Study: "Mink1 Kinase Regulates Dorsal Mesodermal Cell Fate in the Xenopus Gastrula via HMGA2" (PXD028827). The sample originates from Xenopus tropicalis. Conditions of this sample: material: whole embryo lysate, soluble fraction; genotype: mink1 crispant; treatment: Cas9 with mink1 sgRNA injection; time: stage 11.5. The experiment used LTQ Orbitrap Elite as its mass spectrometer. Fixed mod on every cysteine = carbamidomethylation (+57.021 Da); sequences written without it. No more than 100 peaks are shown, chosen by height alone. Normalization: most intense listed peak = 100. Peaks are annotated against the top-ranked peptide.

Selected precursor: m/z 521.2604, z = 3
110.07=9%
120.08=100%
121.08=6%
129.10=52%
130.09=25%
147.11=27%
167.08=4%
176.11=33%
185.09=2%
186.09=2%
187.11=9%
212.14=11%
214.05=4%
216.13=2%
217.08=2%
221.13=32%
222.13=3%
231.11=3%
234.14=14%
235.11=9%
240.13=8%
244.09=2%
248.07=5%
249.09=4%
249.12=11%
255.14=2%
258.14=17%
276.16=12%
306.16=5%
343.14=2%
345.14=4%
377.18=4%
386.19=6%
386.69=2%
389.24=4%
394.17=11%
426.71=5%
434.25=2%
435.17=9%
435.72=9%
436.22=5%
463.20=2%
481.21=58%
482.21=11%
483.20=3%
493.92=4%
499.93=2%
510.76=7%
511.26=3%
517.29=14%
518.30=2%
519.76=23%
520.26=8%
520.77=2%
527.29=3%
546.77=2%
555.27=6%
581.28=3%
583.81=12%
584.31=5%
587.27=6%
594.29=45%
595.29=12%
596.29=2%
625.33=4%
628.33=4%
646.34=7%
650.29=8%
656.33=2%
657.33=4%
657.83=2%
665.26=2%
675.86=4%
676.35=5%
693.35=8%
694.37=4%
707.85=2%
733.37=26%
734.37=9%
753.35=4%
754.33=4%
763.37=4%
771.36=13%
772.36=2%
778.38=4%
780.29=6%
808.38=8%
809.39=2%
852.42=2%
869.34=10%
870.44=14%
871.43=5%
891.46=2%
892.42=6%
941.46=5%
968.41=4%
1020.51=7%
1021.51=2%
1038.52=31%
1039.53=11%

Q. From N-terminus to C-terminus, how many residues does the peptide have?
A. Length: 14 residues.

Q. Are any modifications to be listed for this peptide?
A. Yes. Mods: oxidation on M3.

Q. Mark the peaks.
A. 147.11 [y(1)], 276.16 [y(2)], 389.24 [y(3)], 517.29 [y(5)], 646.34 [y(6)], 733.37 [y(7)], 870.44 [y(8)], 435.72 [y(8)(2+)], 941.46 [y(9)], 1038.52 [y(10)], 583.81 [y(11)(2+)], 657.33 [y(12)(2+)], 707.85 [y(13)(2+)], 249.12 [b(2)], 587.27 [b(11)(2+)], 129.10 [y(1)-H2O], 130.09 [y(1)-NH3], 258.14 [y(2)-H2O], 628.33 [y(6)-H2O], 852.42 [y(8)-H2O], 426.71 [y(8)-H2O(2+)], 1020.51 [y(10)-H2O], 510.76 [y(10)-H2O(2+)], 625.33 [y(12)-CH4SO(2+)], 675.86 [y(13)-CH4SO(2+)], 231.11 [b(2)-H2O], 221.13 [a(2)], 499.93 [precursor-CH4SO(3+)], 217.08 [int(SE)], 249.09 [int(TM(ox))], 306.16 [int(PAH)], 345.14 [int(SEGA)], 377.18 [int(TM(ox)K)], 434.25 [int(KPAH)], 110.07 [imm H], 120.08 [imm F], 121.08 [imm F+i], 222.13 [a(2)+i], 436.22 [y(8)(2+)+i], 511.26 [y(10)-H2O(2+)+i], 518.30 [y(5)+i], 584.31 [y(11)(2+)+i], 657.83 [y(12)(2+)+i], 676.35 [y(13)-CH4SO(2+)+i], 734.37 [y(7)+i], 871.43 [y(8)+i], 1021.51 [y(10)-H2O+i], 1039.53 [y(10)+i]

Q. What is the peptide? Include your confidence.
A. FTM(ox)KPAHSEGAIEK (99%)

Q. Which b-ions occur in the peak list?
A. b2 and b11.